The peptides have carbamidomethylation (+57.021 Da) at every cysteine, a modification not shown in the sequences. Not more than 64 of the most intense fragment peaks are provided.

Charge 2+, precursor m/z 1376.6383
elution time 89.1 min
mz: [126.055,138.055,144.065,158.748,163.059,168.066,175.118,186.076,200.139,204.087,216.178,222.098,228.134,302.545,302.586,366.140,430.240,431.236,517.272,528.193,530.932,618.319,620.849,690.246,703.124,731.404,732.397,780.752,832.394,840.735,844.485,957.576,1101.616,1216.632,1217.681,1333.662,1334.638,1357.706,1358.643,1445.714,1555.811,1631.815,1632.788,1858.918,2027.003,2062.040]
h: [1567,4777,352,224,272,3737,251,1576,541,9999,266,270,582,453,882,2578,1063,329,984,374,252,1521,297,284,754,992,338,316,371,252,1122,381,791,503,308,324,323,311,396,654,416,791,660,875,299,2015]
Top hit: unidentified
Neutral mass: 2751.262 Da

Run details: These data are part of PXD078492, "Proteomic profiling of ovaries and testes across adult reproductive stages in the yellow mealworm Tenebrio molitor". Sample from Tenebrio molitor. Recorded for this sample: material: ovary; time: 1 days post-eclosion. Peptides were generated by digestion with trypsin. Instrument and fragmentation method: Q Exactive HF, HCD.